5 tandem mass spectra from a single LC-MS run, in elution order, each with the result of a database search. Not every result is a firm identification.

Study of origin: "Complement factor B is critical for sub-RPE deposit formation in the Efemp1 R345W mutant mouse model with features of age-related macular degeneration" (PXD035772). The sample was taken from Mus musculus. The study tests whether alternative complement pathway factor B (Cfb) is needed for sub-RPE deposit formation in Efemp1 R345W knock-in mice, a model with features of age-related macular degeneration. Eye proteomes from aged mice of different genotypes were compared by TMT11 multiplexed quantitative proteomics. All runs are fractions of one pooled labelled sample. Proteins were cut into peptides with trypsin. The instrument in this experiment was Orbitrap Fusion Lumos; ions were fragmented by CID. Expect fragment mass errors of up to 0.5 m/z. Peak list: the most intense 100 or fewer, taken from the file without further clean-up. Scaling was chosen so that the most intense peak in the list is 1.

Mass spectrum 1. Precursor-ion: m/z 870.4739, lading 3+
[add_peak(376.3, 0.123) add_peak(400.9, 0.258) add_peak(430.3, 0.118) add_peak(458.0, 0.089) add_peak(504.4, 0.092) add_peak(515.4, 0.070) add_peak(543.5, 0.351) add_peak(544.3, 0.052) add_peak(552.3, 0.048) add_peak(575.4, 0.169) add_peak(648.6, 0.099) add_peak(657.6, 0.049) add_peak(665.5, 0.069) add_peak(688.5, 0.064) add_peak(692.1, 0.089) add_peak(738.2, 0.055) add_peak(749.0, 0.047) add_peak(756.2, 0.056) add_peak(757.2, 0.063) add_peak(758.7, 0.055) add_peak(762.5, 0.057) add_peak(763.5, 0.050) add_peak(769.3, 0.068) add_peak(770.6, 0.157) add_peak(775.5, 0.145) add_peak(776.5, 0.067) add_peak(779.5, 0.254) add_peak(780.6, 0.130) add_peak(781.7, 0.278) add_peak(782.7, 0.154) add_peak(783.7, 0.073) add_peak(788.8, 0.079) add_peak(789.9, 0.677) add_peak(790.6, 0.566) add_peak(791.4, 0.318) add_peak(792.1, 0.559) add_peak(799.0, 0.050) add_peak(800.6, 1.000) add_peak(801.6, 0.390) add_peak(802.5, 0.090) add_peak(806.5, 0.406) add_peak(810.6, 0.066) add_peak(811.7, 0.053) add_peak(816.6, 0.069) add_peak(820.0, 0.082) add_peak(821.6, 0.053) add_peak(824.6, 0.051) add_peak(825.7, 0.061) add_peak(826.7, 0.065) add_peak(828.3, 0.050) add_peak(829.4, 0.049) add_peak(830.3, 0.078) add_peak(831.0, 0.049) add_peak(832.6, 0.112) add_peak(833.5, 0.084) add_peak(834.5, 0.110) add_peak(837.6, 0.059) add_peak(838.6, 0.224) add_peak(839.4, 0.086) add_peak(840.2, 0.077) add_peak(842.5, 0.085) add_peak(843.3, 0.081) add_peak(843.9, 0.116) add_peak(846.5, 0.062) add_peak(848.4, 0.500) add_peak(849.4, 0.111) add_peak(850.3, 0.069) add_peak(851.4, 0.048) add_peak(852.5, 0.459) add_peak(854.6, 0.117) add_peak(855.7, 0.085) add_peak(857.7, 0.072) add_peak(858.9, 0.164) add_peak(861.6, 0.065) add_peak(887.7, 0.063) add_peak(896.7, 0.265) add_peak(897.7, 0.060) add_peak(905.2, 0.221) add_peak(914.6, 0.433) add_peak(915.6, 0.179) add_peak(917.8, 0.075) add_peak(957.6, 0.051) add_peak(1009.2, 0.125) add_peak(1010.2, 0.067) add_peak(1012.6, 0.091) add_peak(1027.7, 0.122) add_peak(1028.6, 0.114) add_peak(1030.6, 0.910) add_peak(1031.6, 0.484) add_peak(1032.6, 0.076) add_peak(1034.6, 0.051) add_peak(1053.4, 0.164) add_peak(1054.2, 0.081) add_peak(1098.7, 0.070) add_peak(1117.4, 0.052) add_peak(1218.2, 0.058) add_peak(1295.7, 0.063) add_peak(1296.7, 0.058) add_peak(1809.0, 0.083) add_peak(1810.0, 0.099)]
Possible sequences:
- [+229.1629]-QAASTSGPTPPASQALNPQAQK[+229.1629] with an M+1 precursor (confidence 0.98)
Monoisotopic mass: 2607.4022 Da | Order taken from the database: Q1-T5, P8-T9, P10-A12, P18-Q19
What each peak is: y5 = 800.6 | b9 = 1030.6 | y13(2+) = 789.9 | b16(2+) = 848.4 | b9 13C = 1031.6 | y6 = 914.6 | y5 13C = 801.6 | y5(2+) = 400.9 | b17(2+) = 905.2 | y6 13C = 915.6 | y3 = 575.4 | b20(2+) = 1053.4 | b6 = 775.5 | y1 = 376.3 | y7 = 1027.7 | b7 = 832.6 | b17 13C = 1810.0 | b12(2+) = 648.6 | y2 = 504.4 | b9-18 = 1012.6 | y6(2+) = 458.0 | b13(2+) = 692.1 | b17 = 1809.0 | y16(2+) = 917.8 | y8 = 1098.7 | b6 13C = 776.5 | b5 = 688.5 | b14(2+) = 756.2 | y10(2+) = 657.6

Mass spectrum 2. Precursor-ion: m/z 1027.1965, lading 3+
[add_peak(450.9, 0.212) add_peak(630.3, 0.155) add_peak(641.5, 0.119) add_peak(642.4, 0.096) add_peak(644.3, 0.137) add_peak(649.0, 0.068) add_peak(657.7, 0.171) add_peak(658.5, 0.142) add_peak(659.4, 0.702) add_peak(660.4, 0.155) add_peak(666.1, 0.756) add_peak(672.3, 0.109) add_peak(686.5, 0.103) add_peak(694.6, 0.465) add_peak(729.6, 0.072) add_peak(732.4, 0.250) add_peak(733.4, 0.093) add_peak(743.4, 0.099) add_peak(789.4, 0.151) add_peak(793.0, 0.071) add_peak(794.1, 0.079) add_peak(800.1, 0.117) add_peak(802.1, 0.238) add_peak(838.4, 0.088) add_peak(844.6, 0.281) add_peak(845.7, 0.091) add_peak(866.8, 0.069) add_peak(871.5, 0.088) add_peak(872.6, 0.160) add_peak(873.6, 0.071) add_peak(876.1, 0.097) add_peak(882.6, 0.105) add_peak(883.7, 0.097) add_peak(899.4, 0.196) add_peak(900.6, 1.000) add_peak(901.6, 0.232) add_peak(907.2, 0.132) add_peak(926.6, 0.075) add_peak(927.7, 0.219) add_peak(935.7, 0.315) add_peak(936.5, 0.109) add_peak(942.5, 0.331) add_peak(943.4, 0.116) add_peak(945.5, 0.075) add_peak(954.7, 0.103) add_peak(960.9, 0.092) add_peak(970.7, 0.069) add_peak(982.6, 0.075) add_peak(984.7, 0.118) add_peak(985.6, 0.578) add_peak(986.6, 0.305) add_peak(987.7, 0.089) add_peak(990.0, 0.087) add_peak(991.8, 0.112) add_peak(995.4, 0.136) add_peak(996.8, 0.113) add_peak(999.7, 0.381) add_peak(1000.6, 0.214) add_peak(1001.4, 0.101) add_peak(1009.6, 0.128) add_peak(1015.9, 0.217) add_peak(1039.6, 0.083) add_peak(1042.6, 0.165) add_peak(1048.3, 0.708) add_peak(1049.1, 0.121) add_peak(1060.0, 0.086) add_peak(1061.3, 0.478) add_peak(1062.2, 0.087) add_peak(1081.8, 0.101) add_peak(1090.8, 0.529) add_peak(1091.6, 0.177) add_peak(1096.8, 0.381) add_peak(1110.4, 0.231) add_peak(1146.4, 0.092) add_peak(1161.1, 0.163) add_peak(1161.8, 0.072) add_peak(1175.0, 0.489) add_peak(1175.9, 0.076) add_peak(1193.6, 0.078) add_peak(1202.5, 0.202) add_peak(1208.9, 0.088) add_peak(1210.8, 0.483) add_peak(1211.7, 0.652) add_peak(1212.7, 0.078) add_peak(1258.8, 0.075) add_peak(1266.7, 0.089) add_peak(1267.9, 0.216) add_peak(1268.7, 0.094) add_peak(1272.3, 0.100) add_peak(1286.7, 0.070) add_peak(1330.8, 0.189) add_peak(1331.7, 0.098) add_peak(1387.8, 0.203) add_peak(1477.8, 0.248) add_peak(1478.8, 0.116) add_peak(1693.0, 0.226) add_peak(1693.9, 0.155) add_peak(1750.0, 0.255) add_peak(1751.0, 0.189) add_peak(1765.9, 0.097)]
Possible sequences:
- [+229.1629]-GSDGSVGPVGPAGPIGSAGP[+15.9949]P[+15.9949]GFP[+15.9949]GAP[+15.9949]GP[+15.9949]K[+229.1629] (confidence 0.35)
What each peak is: y7 = 900.6 | y11(2+) = 666.1 | y21(2+) = 1048.3 | y4 = 659.4 | b9 = 985.6 | b23(2+) = 1090.8 | y24(2+) = 1175.0 | b12 or b26(2+) = 1210.8 | y12(2+) = 694.6 | y18(2+) = 935.7 | b9 13C = 986.6 | b19 = 1750.0 | b6 = 732.4 | b15 = 1477.8 | y15(2+) = 802.1 | y7 13C = 901.6 | b18 = 1693.0 | y7(2+) = 450.9 | y12 = 1387.8 | y11 = 1330.8 | b19 13C = 1751.0 | b10 = 1042.6 | y4 13C = 660.4 | b18 13C = 1693.9 | b7 = 789.4 | y17(2+) = 907.2 | y4-18 = 641.5 | b15 13C = 1478.8 | y7-18 = 882.6 | b23-18(2+) = 1081.8 | y11 13C = 1331.7 | b6 13C = 733.4 | y23(2+) = 1146.4 | y18-18(2+) = 926.6 | y15-18(2+) = 793.0

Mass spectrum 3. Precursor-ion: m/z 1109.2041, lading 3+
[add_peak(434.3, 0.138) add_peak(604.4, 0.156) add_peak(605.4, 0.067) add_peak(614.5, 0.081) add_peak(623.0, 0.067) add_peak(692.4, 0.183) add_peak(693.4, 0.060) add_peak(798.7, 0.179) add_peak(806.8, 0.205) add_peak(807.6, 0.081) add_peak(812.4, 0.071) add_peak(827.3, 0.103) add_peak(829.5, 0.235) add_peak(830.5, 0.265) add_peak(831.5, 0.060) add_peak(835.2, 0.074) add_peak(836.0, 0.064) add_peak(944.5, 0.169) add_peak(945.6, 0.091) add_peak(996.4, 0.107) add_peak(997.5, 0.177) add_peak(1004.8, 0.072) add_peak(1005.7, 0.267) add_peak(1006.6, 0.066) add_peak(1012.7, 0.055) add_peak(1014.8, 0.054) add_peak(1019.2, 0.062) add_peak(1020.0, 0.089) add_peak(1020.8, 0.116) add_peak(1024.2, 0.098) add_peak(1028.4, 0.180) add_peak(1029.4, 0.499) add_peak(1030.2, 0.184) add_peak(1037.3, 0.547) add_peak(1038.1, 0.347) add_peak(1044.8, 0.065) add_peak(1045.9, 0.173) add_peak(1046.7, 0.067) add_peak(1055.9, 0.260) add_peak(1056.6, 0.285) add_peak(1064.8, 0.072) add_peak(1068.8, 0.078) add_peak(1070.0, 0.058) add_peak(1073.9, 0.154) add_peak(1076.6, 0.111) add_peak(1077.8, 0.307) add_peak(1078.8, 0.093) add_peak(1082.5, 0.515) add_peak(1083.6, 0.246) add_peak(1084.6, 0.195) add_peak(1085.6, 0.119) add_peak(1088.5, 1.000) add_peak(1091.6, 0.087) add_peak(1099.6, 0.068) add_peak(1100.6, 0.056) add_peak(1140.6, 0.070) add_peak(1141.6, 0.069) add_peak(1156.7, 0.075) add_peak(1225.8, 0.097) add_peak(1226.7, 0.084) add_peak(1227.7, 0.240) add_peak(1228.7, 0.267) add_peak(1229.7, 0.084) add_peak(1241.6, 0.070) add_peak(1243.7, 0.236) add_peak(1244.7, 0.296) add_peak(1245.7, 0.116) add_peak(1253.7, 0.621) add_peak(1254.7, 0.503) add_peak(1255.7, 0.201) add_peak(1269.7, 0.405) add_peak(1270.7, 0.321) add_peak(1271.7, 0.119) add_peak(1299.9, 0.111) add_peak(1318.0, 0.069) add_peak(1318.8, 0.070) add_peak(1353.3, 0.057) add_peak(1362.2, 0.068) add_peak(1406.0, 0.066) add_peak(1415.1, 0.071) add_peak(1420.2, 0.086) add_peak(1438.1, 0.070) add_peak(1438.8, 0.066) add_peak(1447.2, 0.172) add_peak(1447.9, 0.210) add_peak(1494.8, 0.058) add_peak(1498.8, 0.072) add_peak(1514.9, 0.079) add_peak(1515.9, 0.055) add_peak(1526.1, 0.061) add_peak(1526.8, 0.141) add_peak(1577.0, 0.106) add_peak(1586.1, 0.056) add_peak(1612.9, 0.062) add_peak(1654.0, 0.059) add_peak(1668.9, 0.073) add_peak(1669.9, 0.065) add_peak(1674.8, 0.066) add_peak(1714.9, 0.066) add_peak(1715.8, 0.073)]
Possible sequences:
- [+229.1629]-GFP[+15.9949]GPP[+15.9949]GPDGLP[+15.9949]GSM[+15.9949]GP[+15.9949]P[+15.9949]GTPSVDHGFLVTR (confidence 0.10)
- [+229.1629]-GFP[+15.9949]GPP[+15.9949]GPDGLP[+15.9949]GSM[+15.9949]GPP[+15.9949]GTP[+15.9949]SVDHGFLVTR (confidence 0.10)
- [+229.1629]-GFP[+15.9949]GPP[+15.9949]GP[+15.9949]DGLP[+15.9949]GSMGP[+15.9949]P[+15.9949]GTPSVDHGFLVTR (confidence 0.05)
- [+229.1629]-GFP[+15.9949]GP[+15.9949]P[+15.9949]GPDGLP[+15.9949]GSMGP[+15.9949]P[+15.9949]GTPSVDHGFLVTR (confidence 0.05)
Too few site-determining ions to place the modification firmly.
What each peak is (first sequence): b11 = 1253.7 | y20(2+) = 1037.3 | b11 13C = 1254.7 | y11 = 1227.7 | y7 = 829.5 | y15(2+) = 806.8 | y6 = 692.4 | y8 = 944.5 | b4 = 604.4 | b2 = 434.3 | a11 = 1225.8 | y8 13C = 945.6 | y11(2+) = 614.5 | y16(2+) = 835.2 | y16 = 1668.9 | b16 13C = 1715.8 | y14 = 1498.8 | y7-17 = 812.4 | b10 = 1140.6 | b4 13C = 605.4 | b16 = 1714.9 | y16 13C = 1669.9

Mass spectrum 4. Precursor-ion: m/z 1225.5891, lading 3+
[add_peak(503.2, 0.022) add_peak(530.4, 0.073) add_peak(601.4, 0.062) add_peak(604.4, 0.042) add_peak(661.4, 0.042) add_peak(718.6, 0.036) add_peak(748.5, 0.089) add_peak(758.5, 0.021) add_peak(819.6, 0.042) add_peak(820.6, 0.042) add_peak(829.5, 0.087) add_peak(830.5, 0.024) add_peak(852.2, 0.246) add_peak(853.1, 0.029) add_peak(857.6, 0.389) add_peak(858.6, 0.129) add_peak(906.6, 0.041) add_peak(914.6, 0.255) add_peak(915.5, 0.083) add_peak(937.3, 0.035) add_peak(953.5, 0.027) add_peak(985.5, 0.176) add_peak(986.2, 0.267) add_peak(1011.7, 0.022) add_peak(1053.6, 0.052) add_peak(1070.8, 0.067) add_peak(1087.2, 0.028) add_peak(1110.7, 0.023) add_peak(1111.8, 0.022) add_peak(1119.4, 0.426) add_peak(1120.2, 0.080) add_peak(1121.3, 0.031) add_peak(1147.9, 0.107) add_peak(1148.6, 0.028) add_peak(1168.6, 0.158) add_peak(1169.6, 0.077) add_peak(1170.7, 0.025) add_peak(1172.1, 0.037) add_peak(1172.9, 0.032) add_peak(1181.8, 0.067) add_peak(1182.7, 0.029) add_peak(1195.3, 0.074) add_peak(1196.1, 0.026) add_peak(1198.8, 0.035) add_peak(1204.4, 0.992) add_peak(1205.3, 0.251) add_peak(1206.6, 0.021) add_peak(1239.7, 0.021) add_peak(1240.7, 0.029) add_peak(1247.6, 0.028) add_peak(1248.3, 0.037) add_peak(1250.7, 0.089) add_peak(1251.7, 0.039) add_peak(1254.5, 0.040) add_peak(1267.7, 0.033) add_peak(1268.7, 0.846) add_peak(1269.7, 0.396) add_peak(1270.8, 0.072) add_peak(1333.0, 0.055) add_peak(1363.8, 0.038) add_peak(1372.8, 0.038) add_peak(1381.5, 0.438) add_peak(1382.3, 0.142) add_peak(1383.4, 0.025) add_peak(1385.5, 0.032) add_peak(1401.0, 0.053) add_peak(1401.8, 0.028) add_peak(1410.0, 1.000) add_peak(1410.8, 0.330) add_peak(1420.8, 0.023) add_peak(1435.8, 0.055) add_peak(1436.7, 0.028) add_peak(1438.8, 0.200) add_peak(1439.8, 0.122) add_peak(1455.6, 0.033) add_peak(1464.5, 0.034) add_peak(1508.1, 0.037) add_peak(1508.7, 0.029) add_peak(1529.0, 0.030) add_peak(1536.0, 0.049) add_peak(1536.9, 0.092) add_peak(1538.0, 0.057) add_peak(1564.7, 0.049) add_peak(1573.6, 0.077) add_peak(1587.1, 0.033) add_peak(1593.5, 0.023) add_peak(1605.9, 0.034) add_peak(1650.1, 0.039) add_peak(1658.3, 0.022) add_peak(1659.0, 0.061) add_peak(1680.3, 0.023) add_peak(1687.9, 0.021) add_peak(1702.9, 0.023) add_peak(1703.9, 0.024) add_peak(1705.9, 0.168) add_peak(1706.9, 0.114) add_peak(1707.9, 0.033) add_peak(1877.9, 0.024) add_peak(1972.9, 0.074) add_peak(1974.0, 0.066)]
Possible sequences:
- [+229.1629]-SGETGPVGPP[+15.9949]GSP[+15.9949]GPP[+15.9949]GPP[+15.9949]GPP[+15.9949]GPGIDM[+15.9949]SAFAGLGQR (confidence 0.50)
- [+229.1629]-SGETGPVGPP[+15.9949]GSP[+15.9949]GPP[+15.9949]GPP[+15.9949]GPPGP[+15.9949]GIDM[+15.9949]SAFAGLGQR (confidence 0.10)
- [+229.1629]-SGETGPVGPP[+15.9949]GSP[+15.9949]GPP[+15.9949]GPP[+15.9949]GPP[+15.9949]GP[+15.9949]GIDMSAFAGLGQR (confidence 0.05)
Too few site-determining ions to place the modification firmly.
What each peak is (first sequence): y30(2+) = 1410.0 | y25(2+) = 1204.4 | b12 = 1268.7 | y29(2+) = 1381.5 | y23(2+) = 1119.4 | b12 13C = 1269.7 | b7 = 857.6 | b8 = 914.6 | y17(2+) = 852.2 | b14 = 1438.8 | y20(2+) = 985.5 | b17 = 1705.9 | y11 = 1168.6 | b7 13C = 858.6 | b14 13C = 1439.8 | b17 13C = 1706.9 | y24(2+) = 1147.9 | b12-18 = 1250.7 | y7 = 748.5 | a7 = 829.5 | b8 13C = 915.5 | y11 13C = 1169.6 | b20 = 1972.9 | y5 = 530.4 | b11 = 1181.8 | y22(2+) = 1070.8 | b20 13C = 1974.0 | y6 = 601.4 | y14 = 1435.8 | y10 = 1053.6 | b5 = 661.4 | y8 = 819.6 | b4 = 604.4 | y9 = 906.6 | b12-18 13C = 1251.7 | b13-18 = 1363.8 | y32(2+) = 1508.1 | y19(2+) = 937.3 | y16 = 1605.9 | y34(2+) = 1587.1 | b11 13C = 1182.7 | a12 = 1240.7 | y14 13C = 1436.7 | y17 13C = 1703.9 | y17 = 1702.9 | b14-18 = 1420.8 | b9 = 1011.7 | b6 = 758.5 | b17-18 = 1687.9

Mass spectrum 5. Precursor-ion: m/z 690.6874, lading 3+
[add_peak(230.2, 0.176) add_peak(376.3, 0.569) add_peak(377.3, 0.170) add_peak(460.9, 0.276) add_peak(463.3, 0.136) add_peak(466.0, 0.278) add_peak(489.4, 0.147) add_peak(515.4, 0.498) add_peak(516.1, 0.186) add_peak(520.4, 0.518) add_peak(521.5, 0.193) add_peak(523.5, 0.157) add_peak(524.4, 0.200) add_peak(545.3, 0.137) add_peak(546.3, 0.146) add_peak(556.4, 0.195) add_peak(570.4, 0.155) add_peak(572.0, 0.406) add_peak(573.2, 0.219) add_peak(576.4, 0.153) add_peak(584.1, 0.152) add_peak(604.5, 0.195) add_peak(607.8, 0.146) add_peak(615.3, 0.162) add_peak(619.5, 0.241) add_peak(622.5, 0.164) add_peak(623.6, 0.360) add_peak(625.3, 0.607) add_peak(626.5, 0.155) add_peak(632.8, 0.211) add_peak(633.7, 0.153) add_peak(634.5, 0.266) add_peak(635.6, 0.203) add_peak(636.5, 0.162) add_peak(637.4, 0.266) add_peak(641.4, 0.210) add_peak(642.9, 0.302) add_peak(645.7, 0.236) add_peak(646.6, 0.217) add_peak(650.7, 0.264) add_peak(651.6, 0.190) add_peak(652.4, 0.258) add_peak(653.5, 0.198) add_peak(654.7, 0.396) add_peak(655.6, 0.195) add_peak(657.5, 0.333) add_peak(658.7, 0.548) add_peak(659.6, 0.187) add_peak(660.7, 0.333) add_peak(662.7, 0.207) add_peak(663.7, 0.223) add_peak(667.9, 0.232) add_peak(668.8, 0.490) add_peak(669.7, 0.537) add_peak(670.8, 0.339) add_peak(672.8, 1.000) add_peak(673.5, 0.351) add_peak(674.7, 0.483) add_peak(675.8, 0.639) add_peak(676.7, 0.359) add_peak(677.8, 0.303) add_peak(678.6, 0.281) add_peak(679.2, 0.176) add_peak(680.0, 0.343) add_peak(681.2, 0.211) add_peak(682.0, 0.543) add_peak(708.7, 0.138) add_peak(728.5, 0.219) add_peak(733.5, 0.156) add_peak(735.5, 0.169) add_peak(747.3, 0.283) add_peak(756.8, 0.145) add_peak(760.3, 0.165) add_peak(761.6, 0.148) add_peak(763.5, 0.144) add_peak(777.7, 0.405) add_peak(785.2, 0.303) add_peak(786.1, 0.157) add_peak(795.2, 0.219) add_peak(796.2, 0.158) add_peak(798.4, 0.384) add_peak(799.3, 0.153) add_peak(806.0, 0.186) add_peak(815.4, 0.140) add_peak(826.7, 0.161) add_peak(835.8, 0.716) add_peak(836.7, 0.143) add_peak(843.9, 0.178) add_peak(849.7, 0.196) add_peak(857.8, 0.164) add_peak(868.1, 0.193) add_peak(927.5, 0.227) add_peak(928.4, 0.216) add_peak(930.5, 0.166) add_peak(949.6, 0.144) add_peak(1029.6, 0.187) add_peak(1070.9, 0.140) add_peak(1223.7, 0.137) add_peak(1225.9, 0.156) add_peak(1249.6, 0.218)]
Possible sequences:
- [+229.1629]-IC[+57.0215]AVQEVIEDC[+57.0215]M[+15.9949]K[+229.1629] with an M+1 precursor (confidence 0.80)
What each peak is: y1 = 376.3 | b7(2+) = 515.4 | b8(2+) = 572.0 | y4 = 798.4 | b4 = 673.5 | b6(2+) = 466.0 | y5 = 927.5 | b3-18 = 556.4 | b7 = 1029.6 | y1 13C = 377.3 | b6 = 930.5 | y2 = 523.5 | y7(2+) = 570.4 | y4 13C = 799.3 | a3 = 546.3